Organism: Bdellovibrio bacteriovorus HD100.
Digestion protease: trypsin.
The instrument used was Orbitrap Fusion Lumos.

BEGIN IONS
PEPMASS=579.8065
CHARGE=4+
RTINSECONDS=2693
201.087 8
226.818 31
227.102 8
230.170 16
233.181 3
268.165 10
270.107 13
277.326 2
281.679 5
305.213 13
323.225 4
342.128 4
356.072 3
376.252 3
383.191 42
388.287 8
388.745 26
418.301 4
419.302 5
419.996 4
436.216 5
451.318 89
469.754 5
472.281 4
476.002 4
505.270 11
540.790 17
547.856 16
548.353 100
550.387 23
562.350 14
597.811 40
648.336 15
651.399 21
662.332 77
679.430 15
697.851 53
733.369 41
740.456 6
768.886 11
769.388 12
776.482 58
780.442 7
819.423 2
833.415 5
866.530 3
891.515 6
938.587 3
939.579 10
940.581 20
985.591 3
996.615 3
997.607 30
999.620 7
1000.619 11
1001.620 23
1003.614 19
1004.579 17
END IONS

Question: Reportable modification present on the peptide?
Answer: Yes (a TMTpro tag on the N-terminus and a TMTpro tag on K16).

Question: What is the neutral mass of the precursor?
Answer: Result 2315.197 Da; calc: (m/z − 1.00728) × 4.

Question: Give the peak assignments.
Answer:
y1: 451.32
b9²⁺: 662.33
b10²⁺: 697.85
b11²⁺: 733.37
b8²⁺: 597.81
y3: 651.40
b7²⁺: 540.79
y2-H2O: 562.35
intact tag: 305.21
b12²⁺+i: 769.39
b6²⁺: 505.27
b12²⁺: 768.89
y4: 780.44
b5²⁺: 469.75
b13²⁺: 833.42
y2-H2O²⁺: 281.68

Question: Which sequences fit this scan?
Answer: [+304.2071]-QDRYAAANEAAAEAEK[+304.2071] 0.99

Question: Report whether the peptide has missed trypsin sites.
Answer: Yes, 1; the enzyme did not cut after R3.